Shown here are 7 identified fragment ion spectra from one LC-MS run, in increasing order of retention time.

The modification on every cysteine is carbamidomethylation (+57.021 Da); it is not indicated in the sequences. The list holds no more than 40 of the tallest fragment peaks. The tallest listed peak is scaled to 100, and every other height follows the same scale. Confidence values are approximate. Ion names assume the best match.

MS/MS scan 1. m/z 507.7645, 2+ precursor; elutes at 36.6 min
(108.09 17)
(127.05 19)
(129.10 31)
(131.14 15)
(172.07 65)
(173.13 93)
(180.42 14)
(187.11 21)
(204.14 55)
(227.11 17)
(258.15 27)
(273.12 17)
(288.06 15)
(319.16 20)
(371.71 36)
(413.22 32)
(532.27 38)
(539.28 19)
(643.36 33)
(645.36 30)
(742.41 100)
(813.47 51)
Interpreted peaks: y1-H2O at 129.10 | b2 at 172.07 | y2-NH3 at 187.11 | y2 at 204.14 | b3 at 273.12 | y3 at 319.16 | y7++ at 371.71 | y8-H2O++ at 413.22 | y5 at 532.27 | internal PINVD at 539.28 | y6 at 645.36 | y7 at 742.41
Candidate peptides:
  GNTPINVDGK [0.99]
Chemical formula: C42H71N13O16
Share of listed intensity explained: 61%
Protein's organism: Hypsibius exemplaris

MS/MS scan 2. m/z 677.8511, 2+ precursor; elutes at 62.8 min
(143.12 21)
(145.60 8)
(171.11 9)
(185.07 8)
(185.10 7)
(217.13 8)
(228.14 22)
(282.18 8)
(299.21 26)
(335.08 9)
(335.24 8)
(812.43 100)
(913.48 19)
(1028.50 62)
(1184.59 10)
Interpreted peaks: a2 at 143.12 | b2 at 171.11 | b3 at 228.14 | y8 at 812.43 | y9 at 913.48 | y10 at 1028.50 | y12 at 1184.59
Candidate peptides:
  GLGVDTPSVDAAPR [0.90]
Chemical formula: C57H95N17O21
Share of listed intensity explained: 75%
Protein's organism: Hypsibius exemplaris

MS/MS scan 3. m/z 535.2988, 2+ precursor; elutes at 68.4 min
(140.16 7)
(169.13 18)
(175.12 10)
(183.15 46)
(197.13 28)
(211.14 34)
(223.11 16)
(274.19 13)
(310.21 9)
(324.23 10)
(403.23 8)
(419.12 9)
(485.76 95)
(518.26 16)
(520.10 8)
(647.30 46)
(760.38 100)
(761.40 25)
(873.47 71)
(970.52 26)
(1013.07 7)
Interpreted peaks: a2 at 169.13 | y1 at 175.12 | internal PL-CO at 183.15 | b2 at 197.13 | internal PL at 211.14 | y2 at 274.19 | b3 at 310.21 | internal PLL at 324.23 | y3 at 403.23 | y8++ at 485.76 | y4 at 518.26 | y5 at 647.30 | y6 at 760.38 | y7 at 873.47 | y8 at 970.52
Candidate peptides:
  VPLLEDEVR [0.99]
Chemical formula: C47H80N12O16
Share of listed intensity explained: 88%
Protein's organism: Hypsibius exemplaris

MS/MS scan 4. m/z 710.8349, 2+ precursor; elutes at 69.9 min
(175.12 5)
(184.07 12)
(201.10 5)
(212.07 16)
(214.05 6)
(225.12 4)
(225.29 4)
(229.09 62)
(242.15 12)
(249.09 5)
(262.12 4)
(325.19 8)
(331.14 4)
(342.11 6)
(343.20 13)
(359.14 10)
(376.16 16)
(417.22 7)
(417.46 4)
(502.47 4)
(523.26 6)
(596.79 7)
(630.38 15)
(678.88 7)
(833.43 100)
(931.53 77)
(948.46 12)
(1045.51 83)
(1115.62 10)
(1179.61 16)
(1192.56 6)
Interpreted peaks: y1 at 175.12 | a2 at 201.10 | b2-NH3 at 212.07 | b2 at 229.09 | internal NF at 262.12 | b3-NH3 at 359.14 | b3 at 376.16 | y7++ at 417.22 | y9++ at 523.26 | y10++ at 596.79 | y7 at 833.43 | y8 at 948.46 | y9 at 1045.51 | y10 at 1192.56
Candidate peptides:
  NNFPDPNGNYLR [0.90]
Chemical formula: C62H89N19O20
Share of listed intensity explained: 62%
Protein's organism: Hypsibius exemplaris

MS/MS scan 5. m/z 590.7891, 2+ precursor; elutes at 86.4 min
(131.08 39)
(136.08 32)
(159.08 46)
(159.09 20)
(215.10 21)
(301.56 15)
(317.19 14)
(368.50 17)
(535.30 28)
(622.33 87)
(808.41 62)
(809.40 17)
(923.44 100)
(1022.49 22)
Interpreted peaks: a2 at 131.08 | b2 at 159.08 | W immonium at 159.09 | y3 at 317.19 | y5 at 535.30 | y6 at 622.33 | y7 at 808.41 | y8 at 923.44
Candidate peptides:
  SAVDWSAFAAR [0.99]
Chemical formula: C53H77N15O16
Share of listed intensity explained: 76%
Protein's organism: Hypsibius exemplaris

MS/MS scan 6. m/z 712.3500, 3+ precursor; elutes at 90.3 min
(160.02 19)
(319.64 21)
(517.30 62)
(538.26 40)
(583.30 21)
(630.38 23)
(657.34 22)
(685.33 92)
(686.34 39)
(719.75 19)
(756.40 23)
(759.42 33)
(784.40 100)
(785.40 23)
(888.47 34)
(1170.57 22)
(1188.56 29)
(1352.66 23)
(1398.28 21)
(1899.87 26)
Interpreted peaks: y5 at 517.30 | b5 at 538.26 | y6 at 630.38 | b6 at 685.33 | y7 at 759.42 | b7 at 784.40 | y8 at 888.47 | y11-H2O at 1170.57 | y11 at 1188.56
Candidate peptides:
  HIDTAFVYGNEEEIGEALK [0.90]
Chemical formula: C95H143N23O33
Share of listed intensity explained: 63%
Protein's organism: Hypsibius exemplaris

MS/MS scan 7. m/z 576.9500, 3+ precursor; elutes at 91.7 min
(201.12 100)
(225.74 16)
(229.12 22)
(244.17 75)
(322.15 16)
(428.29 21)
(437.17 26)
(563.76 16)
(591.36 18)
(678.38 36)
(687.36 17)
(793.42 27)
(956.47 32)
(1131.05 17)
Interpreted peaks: a2 at 201.12 | b2 at 229.12 | y2 at 244.17 | y4 at 428.29 | internal DSYA at 437.17 | y6 at 678.38 | y7 at 793.42 | y8 at 956.47
Candidate peptides:
  DITEQSVYDSYALPK [0.90]
Chemical formula: C77H117N17O28
Share of listed intensity explained: 77%
Protein's organism: Hypsibius exemplaris

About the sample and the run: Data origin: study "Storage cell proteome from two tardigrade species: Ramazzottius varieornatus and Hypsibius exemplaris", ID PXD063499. Species in the dataset: Ramazzottius varieornatus and Hypsibius exemplaris. Two tardigrade species with different desiccation tolerance were compared by proteomics of their isolated storage cells, aiming to identify protein differences that could explain the tolerance disparity. Storage cells were isolated from starved adult animals of each species. Experimental condition: material: storage cells; treatment: starved 48 h. Digested with trypsin. MS2 spectra: HCD, acquired on Orbitrap Exploris 480.